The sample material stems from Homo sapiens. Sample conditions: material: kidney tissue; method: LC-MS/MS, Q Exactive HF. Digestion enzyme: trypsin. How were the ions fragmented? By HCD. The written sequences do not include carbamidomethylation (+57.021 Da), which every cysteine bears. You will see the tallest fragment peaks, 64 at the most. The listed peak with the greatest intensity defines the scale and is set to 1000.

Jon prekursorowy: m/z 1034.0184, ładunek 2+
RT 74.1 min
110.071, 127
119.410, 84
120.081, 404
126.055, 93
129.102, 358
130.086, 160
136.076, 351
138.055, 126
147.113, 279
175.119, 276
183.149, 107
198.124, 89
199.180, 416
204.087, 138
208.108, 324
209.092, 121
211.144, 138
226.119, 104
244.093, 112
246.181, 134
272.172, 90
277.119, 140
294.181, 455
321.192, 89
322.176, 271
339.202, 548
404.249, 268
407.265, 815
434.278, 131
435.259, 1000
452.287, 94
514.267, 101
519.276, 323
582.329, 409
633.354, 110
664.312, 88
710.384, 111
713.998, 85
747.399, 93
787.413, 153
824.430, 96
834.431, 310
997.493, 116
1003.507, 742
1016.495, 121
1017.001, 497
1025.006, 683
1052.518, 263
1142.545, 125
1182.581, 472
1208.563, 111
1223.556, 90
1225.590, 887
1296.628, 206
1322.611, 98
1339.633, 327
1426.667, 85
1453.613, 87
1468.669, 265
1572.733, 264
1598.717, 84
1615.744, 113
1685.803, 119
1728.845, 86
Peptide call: QPIIFENPMYSAR[Deamidated]DSAVK
Certainty: firm
Molecular formula: C92H143N23O29S; Calculated monoisotopic mass: 2066.0143 Da; Mass error: +3.9 ppm; Intensity explained: 61%; Backbone bonds with an ion: 13 of 17
Marked peaks:
110.071, 127 <unknown>
119.410, 84 <unknown>
120.081, 404 <Imm-F>
126.055, 93 <unknown>
129.102, 358 <y1-H2O>
130.086, 160 <y1-NH3>
136.076, 351 <Imm-Y>
138.055, 126 <unknown>
147.113, 279 <y1>
175.119, 276 <unknown>
183.149, 107 <internal-PI-CO>
198.124, 89 <a2>
199.180, 416 <unknown>
204.087, 138 <unknown>
208.108, 324 <b2-H2O>
209.092, 121 <b2-NH3>
211.144, 138 <internal-PI>
226.119, 104 <b2>
244.093, 112 <internal-EN>
246.181, 134 <y2>
272.172, 90 <unknown>
277.119, 140 <internal-FE>
294.181, 455 <unknown>
321.192, 89 <b3-H2O>
322.176, 271 <b3-NH3>
339.202, 548 <b3>
404.249, 268 <y4>
407.265, 815 <unknown>
434.278, 131 <b4-H2O>
435.259, 1000 <b4-NH3>
452.287, 94 <b4>
514.267, 101 <unknown>
519.276, 323 <y5>
582.329, 409 <b5-NH3>
633.354, 110 <unknown>
664.312, 88 <unknown>
710.384, 111 <b6-H2O>
713.998, 85 <unknown>
747.399, 93 <y7>
787.413, 153 <unknown>
824.430, 96 <b7-H2O>
834.431, 310 <y8>
997.493, 116 <y9>
1003.507, 742 <unknown>
1016.495, 121 <unknown>
1017.001, 497 <unknown>
1025.006, 683 <prec-H2O++>
1052.518, 263 <b9-H2O>
1142.545, 125 <unknown>
1182.581, 472 <unknown>
1208.563, 111 <y11-NH3>
1223.556, 90 <unknown>
1225.590, 887 <y11>
1296.628, 206 <unknown>
1322.611, 98 <y12-NH3>
1339.633, 327 <y12>
1426.667, 85 <unknown>
1453.613, 87 <unknown>
1468.669, 265 <y13>
1572.733, 264 <unknown>
1598.717, 84 <y14-NH3>
1615.744, 113 <y14>
1685.803, 119 <unknown>
1728.845, 86 <unknown>